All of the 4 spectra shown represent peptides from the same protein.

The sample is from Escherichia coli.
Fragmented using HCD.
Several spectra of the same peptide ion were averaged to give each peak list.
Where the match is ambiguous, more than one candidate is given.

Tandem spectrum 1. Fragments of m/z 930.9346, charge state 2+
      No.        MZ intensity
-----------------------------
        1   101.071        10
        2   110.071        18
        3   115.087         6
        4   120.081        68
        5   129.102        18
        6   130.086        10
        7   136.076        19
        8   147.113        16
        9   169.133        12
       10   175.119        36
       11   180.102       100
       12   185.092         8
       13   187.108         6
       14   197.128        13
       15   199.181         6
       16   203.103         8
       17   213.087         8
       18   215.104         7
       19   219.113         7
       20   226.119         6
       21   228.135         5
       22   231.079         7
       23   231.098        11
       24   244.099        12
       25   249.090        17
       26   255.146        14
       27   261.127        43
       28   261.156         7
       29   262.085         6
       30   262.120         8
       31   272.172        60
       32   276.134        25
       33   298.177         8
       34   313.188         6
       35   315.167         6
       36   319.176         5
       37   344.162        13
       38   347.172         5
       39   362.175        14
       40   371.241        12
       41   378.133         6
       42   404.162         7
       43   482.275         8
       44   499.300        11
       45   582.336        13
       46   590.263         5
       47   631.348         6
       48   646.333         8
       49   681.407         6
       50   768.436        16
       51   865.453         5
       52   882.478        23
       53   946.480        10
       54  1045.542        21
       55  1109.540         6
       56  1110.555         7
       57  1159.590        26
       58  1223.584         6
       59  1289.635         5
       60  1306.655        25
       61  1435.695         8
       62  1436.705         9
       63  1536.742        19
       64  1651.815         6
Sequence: L(+15.99)MTEFNYNSVM(+15.99)QVPR (prob. 99%)
Annotated peaks: imm F = 120.081, y2+ = 272.172, b2+ = 261.127, y1+ = 175.119, y10-CH4SO+ = 1159.590, y11-CH4SO+ = 1306.655, y8-CH4SO+ = 882.478, y9-CH4SO+ = 1045.542, y13-CH4SO+ = 1536.742, imm Y = 136.076, y7-CH4SO+ = 768.436, b3+ = 362.175, y2-NH3+ = 255.146, b3-H2O+ = 344.162, y5-CH4SO+ = 582.336, y3+ = 371.241, y4+ = 499.300, imm Q = 101.071, y8+ = 946.480, y12-CH4SO+ iso1 = 1436.705, y12-CH4SO+ = 1435.695, y5+ = 646.333, y4-NH3+ = 482.275, y9+ iso1 = 1110.555, y6-CH4SO+ = 681.407, y9+ = 1109.540, y10+ = 1223.584

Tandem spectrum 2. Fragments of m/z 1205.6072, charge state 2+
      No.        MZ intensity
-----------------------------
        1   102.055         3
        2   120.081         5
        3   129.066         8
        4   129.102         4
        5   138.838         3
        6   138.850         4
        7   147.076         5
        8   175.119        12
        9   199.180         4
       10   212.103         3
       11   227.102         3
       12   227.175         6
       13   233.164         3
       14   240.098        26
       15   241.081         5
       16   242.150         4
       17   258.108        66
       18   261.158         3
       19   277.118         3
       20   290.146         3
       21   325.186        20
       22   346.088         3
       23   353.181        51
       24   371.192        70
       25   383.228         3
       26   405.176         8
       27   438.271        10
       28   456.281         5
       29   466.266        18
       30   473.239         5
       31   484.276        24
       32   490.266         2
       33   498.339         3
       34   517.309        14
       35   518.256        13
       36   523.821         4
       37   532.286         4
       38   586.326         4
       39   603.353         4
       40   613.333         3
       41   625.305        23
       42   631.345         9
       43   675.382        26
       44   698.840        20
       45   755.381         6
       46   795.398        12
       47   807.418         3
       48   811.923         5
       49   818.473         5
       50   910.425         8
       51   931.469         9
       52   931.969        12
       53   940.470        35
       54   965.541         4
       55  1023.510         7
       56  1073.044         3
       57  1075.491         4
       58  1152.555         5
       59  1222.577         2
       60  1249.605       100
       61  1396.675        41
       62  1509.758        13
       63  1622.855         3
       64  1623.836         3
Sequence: SMGVREQIIFPEIDYDKVDR (prob. 99%)
Annotated peaks: y10+ = 1249.605, internal-EQI = 371.192, internal-EQ = 258.108, internal-EQI-H2O = 353.181, y11+ = 1396.675, y15++ = 940.470, internal-EQ-H2O = 240.098, internal-EQII = 484.276, y10++ = 625.305, y11++ = 698.840, y4+ = 517.309, y12+ = 1509.758, y6+ = 795.398, y15-NH3++ = 931.969, y1+ = 175.119, y15-H2O++ = 931.469, y7+ = 910.425, y8+ = 1023.510, internal-II = 227.175, y12++ = 755.381, y13++ = 811.923, y9+ = 1152.555, imm F = 120.081, internal-II-CO = 199.180, internal-QI = 242.150, internal-IF = 261.158, y13+ = 1622.855, imm E = 102.055, y13+ iso1 = 1623.836, internal-PE = 227.102, internal-IF-CO = 233.164, y2+ = 290.146

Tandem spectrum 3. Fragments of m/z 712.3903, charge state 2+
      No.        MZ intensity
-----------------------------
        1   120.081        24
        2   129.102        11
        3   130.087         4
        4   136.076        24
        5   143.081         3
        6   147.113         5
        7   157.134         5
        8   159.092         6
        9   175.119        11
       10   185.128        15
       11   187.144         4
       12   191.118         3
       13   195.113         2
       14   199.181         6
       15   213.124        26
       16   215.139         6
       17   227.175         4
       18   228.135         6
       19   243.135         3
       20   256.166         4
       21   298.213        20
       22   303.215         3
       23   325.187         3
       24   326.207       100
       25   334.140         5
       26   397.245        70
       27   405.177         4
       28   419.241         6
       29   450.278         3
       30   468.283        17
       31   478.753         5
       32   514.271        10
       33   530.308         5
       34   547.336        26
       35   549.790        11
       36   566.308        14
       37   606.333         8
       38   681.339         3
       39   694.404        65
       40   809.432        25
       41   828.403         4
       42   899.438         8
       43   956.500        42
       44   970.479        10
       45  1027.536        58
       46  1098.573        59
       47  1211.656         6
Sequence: (+27.99)-ALLAAFDFPFRK (prob. 99%)
Annotated peaks: b3+ = 326.207, b4+ = 397.245, y5+ = 694.404, y9+ = 1098.573, y8+ = 1027.536, y7+ = 956.500, y4+ = 547.336, b2+ = 213.124, y6+ = 809.432, imm F = 120.081, a3+ = 298.213, b5+ = 468.283, a2+ = 185.128, y9++ = 549.790, y1-H2O+ = 129.102, y8++ = 514.271, y10++ = 606.333, y10+ = 1211.656, internal-LL-CO = 199.181, y1+ = 147.113, y7++ = 478.753, internal-AFD = 334.140, y4-NH3+ = 530.308, internal-LL = 227.175, y1-NH3+ = 130.087, internal-AAFD = 405.177, internal-LAA = 256.166, y3+ = 450.278, internal-AA = 143.081, y2+ = 303.215, b2-H2O+ = 195.113

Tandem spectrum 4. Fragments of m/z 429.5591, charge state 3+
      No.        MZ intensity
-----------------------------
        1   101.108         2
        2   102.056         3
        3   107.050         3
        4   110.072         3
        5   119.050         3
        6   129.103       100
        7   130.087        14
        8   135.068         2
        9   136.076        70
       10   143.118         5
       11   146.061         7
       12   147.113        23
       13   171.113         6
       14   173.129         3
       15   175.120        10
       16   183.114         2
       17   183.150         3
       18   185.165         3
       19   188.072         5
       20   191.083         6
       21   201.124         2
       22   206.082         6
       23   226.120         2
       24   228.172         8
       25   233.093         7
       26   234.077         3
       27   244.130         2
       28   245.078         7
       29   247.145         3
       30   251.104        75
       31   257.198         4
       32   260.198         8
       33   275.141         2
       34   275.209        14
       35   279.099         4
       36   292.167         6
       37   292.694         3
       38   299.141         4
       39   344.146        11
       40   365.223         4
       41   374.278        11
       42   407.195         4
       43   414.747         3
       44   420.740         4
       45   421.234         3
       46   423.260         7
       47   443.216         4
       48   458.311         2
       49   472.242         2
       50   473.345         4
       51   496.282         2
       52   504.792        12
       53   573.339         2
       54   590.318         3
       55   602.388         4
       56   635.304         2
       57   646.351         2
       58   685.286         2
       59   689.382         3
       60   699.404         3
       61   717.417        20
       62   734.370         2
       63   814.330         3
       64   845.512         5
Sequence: DYYKDEVVKK (prob. 99%)
Annotated peaks: y1-H2O+ = 129.103, a2+ = 251.104, imm Y = 136.076, y1+ = 147.113, y6+ = 717.417, y2+ = 275.209, y1-NH3+ = 130.087, y8++ = 504.792, internal-DEV = 344.146, y3+ = 374.278, internal-VK = 228.172, y7++ = 423.260, internal-DE = 245.078, internal-YK = 292.167, y7+ = 845.512, y4+ = 473.345, y2-H2O+ = 257.198, b2+ = 279.099, internal-YKD = 407.195, y5+ = 602.388, internal-DEVV = 443.216, y6-H2O+ = 699.404, y7-NH3++ = 414.747, imm E = 102.056, b6+ = 814.330, y5-H2O++ = 292.694, internal-KD = 244.130, imm K = 101.108, b5+ = 685.286, internal-KDEV = 472.242, y8-NH3++ = 496.282

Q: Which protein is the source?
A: Large ribosomal subunit protein uL5 (rplE, P62399).

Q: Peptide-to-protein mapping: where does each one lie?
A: DYYKDEVVKK (6-15), LMTEFNYNSVMQVPR (16-30), SMGVREQIIFPEIDYDKVDR (129-148), ALLAAFDFPFRK (168-179).

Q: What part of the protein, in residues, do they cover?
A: 32% (57 of 179 residues).